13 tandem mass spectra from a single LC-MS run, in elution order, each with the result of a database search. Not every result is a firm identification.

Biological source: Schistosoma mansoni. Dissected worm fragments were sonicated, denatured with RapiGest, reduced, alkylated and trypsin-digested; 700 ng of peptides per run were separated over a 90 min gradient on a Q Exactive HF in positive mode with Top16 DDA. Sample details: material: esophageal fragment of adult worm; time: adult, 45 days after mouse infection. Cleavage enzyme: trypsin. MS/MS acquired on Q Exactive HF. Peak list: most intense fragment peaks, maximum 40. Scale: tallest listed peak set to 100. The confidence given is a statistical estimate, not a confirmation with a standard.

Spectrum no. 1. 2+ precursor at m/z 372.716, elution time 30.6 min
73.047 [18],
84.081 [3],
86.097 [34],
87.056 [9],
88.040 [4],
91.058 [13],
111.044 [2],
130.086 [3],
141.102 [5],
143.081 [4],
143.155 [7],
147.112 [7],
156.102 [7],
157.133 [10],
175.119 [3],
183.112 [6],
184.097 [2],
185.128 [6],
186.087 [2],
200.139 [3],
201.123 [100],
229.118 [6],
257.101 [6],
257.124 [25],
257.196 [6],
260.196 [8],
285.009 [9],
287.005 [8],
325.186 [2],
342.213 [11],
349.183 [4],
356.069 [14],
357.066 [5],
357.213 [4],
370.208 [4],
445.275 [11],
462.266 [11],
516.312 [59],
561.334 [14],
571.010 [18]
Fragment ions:
imm. K-NH3 84.081
imm. L/I 86.097
imm. N 87.056
a1 88.040
y1-NH3 130.086
internal-AA 143.081
y1 147.112
internal-IA-CO 157.133
internal-IA 185.128
internal-AN 186.087
a2 201.123
b2 229.118
internal-AAN 257.124
y2 260.196
y3-NH3 357.213
internal-IAAN 370.208
y4 445.275
y5 516.312
Top hit: DIAANIK (confidence 40%)

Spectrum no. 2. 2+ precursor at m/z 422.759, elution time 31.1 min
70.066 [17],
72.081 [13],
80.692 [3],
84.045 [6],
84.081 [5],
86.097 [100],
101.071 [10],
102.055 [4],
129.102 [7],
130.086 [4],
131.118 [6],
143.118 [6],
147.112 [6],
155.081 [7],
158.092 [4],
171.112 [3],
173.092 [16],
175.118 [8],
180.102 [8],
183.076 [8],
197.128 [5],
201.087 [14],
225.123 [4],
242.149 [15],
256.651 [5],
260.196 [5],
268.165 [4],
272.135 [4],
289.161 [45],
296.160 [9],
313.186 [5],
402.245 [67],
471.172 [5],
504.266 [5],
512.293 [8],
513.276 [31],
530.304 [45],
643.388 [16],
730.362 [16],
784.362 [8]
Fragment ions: none
Top hit: unassigned

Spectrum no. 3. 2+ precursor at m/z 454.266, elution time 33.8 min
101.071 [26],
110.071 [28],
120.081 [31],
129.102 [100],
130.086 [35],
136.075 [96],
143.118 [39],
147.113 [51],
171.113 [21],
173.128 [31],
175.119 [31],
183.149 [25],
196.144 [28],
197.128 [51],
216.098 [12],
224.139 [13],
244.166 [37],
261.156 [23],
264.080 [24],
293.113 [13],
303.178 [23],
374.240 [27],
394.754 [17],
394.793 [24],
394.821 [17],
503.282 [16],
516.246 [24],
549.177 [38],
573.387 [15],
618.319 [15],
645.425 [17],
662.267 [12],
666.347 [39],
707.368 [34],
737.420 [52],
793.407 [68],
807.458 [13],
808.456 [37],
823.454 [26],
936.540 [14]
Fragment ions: none
Top hit: unassigned

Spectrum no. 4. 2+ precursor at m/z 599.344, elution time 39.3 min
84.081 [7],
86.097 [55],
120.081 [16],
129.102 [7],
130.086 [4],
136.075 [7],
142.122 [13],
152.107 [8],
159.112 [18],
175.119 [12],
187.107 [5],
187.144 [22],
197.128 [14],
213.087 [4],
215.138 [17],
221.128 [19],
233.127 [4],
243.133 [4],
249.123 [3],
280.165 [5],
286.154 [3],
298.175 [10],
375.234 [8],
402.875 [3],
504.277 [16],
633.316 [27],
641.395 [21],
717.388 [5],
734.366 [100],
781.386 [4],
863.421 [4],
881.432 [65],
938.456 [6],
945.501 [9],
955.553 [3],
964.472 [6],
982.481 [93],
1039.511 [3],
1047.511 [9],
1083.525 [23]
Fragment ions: none
Top hit: unassigned
Part of the spectrum fits: LTTFTEETVR, 2+, precursor 598.81. Ions: y1 175.119, b2 215.138, y3 375.234, y4 504.277, y5 633.316, y6 734.366, y7 881.432, y8 982.481, y9 1083.525

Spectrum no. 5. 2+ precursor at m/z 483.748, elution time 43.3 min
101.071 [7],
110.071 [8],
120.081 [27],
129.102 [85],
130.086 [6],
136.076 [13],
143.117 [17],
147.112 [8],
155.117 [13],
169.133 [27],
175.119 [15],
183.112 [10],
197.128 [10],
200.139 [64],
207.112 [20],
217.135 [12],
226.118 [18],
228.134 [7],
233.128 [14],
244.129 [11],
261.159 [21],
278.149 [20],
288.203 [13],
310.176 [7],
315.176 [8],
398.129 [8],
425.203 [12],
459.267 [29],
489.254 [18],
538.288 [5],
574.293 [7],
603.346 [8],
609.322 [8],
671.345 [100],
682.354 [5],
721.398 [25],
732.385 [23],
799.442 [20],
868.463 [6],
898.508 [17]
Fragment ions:
imm. F 120.081
y1 175.119
a2 207.112
y4-NH3^2+ 244.129
y2 288.203
y5 603.346
y6 732.385
Top hit: SFEVSELR (confidence 80%)

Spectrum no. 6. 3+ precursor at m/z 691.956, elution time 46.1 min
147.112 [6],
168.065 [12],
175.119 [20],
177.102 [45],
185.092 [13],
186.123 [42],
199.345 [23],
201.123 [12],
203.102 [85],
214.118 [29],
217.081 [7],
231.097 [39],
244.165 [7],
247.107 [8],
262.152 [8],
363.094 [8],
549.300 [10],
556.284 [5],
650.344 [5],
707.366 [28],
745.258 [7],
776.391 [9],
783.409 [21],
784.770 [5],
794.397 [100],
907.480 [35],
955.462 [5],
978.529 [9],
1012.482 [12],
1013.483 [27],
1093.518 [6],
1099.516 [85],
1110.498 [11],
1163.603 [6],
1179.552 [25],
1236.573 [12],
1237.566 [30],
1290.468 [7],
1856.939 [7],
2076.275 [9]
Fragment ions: none
Top hit: unassigned

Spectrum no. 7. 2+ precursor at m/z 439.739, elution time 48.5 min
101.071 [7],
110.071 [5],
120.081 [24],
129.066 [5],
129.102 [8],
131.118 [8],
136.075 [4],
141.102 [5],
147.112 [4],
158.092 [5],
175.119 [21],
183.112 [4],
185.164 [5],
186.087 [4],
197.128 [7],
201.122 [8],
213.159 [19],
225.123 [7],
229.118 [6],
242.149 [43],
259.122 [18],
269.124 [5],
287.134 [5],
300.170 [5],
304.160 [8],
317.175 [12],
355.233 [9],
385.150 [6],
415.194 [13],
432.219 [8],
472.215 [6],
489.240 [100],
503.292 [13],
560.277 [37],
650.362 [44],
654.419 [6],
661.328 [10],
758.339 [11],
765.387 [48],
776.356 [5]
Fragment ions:
imm. Q 101.071
imm. F 120.081
y1-NH3 158.092
y1 175.119
a2 201.122
b2 229.118
y4 503.292
y5 650.362
y6 765.387
Top hit: IDFSQLR (confidence 80%)
Likely co-fragmented peptide: LQLWDTAGQER, 3+, precursor 439.56. Ions: b2 242.149, y2 304.160, b3 355.233, y3 432.219, y4 489.240, y5 560.277, y6 661.328, y7 776.356

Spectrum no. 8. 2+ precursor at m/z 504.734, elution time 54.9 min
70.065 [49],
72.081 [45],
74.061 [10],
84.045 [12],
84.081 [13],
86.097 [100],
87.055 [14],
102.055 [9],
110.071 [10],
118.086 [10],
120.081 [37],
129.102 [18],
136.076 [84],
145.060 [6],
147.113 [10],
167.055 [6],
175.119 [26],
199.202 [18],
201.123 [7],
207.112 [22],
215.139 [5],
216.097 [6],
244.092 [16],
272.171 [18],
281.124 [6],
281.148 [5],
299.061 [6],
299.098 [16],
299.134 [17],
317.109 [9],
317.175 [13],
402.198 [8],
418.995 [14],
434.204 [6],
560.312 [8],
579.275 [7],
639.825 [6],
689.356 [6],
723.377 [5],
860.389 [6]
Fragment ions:
imm. P 70.065
imm. V 72.081
imm. L/I 86.097
imm. N 87.055
y1 118.086
imm. Y 136.076
a2 145.060
internal-PSN-H2O 281.124
y2 281.148
b4-H2O 299.098
internal-PSN 299.134
b4 317.109
y5 579.275
Top hit: DGSGIPSNYV (confidence 65%)

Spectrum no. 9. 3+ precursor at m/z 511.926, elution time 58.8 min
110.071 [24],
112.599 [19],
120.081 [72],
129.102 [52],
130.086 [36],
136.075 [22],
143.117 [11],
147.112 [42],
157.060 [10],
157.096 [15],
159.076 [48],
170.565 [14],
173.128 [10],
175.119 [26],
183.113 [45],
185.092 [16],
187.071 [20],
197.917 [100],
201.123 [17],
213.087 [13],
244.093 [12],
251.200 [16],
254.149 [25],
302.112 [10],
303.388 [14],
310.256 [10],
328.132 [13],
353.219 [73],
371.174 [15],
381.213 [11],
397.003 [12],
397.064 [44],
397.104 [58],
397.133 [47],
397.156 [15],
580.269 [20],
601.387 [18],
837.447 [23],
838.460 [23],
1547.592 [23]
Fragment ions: none
Top hit: unidentified

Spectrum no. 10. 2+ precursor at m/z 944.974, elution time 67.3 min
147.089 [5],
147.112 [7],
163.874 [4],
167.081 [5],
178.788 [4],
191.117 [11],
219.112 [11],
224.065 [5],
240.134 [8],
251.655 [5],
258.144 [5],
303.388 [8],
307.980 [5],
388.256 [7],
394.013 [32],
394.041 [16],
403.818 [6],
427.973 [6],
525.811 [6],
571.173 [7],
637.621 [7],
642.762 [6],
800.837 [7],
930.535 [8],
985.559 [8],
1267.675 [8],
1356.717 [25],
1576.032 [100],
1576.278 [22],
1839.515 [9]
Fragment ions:
y1 147.112
a2 191.117
b2 219.112
y4 388.256
y12 1356.717
Top hit: AFEANPNSEEIWLAAVK (confidence 90%)
Modifications: none; Elemental formula: C86H129N21O27; Calculated monoisotopic mass: 1887.9367 Da

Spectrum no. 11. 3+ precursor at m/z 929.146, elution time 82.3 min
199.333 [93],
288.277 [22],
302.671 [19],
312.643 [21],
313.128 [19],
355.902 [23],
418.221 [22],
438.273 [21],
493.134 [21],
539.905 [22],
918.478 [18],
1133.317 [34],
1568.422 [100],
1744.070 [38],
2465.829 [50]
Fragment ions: none
Top hit: no peptide assigned

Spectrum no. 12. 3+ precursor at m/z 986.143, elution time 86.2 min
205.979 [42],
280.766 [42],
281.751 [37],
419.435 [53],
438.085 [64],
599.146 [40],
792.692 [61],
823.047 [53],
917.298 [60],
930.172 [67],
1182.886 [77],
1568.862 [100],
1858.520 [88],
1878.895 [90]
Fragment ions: none
Top hit: no confident match

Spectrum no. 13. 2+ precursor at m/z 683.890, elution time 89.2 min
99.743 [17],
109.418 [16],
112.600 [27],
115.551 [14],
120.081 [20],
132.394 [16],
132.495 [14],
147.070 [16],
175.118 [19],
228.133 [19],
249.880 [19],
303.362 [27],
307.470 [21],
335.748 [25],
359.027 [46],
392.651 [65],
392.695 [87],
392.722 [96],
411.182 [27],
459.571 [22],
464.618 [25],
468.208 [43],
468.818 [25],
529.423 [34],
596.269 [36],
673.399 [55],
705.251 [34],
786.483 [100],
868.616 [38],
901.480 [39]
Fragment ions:
y1 175.118
internal-LGG 228.133
b5 468.208
y6 673.399
y7 786.483
Top hit: (-17.03)-QELGGLIQSLVAR (confidence 75%)